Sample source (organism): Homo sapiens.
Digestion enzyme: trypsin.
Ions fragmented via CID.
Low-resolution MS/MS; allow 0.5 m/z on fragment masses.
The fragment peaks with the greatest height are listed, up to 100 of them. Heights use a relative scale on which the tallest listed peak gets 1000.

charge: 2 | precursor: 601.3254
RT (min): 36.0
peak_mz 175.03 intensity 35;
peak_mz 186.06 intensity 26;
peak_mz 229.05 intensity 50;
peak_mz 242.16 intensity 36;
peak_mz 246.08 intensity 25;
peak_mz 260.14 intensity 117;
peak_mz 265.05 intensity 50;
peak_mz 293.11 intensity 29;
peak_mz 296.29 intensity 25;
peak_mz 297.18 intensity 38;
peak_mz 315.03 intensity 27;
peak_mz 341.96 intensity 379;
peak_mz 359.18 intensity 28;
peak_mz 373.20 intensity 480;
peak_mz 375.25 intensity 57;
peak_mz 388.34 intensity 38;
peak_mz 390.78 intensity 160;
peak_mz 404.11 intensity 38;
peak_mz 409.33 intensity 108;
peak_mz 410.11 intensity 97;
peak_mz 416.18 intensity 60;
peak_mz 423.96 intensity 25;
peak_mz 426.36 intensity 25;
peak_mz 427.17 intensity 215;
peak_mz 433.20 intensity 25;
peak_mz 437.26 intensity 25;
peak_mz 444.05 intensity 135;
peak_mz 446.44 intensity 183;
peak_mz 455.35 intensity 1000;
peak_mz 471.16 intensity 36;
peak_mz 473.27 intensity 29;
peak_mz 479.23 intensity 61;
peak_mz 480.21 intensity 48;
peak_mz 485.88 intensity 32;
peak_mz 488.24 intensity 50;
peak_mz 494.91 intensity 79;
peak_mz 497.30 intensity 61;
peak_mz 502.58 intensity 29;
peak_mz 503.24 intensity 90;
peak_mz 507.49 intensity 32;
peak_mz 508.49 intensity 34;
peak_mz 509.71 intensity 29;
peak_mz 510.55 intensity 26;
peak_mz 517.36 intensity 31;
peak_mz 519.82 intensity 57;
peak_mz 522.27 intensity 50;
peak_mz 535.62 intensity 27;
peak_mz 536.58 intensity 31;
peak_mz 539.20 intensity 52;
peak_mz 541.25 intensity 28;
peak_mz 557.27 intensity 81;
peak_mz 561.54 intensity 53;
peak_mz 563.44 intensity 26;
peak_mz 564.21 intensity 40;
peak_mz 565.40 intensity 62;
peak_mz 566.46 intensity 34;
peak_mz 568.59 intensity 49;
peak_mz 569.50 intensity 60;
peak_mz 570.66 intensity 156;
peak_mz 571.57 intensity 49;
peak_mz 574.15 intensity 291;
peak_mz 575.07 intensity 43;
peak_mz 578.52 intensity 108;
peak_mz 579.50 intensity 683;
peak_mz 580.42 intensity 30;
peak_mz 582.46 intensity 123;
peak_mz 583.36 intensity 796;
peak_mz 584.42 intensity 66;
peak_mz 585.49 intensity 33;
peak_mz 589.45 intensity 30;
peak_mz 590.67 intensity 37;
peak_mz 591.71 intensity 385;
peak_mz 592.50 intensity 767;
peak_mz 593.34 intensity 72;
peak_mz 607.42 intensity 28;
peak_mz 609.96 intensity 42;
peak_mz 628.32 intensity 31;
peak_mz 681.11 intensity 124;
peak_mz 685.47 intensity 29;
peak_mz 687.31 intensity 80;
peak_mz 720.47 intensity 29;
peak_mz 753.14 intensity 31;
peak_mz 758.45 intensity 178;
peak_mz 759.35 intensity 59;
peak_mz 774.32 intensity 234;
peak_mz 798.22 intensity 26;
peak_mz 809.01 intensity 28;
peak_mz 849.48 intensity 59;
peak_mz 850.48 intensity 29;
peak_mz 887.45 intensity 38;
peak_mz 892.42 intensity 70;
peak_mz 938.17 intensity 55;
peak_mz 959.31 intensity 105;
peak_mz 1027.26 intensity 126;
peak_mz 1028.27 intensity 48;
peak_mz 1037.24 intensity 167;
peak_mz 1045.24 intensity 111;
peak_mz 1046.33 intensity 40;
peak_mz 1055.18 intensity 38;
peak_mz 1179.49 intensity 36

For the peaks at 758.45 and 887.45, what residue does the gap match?
The residue matching the gap of 129.00 is glutamate (E), residue mass 129.04.

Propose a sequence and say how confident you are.
WKELAAQEAR
How sure: probable, 90%
Alternatives: ELGQSLAQEVK [unlikely, 5%]
More than one sequence is compatible with the scan.

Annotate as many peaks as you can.
prec-H2O++ at 592.50, y5 at 574.15, b3-NH3 at 427.17, y7 at 758.45, b3 at 444.05, b9 at 1027.26, b6-H2O at 681.11, y4 at 503.24, b4 at 557.27, a3 at 416.18, y7 iso1 at 759.35, y3 at 375.25, b4-H2O at 539.20, y2-NH3 at 229.05, b9 iso1 at 1028.27, y5 iso1 at 575.07, b2-H2O at 297.18, y8 at 887.45, y1 at 175.03, b2 at 315.03, y2 at 246.08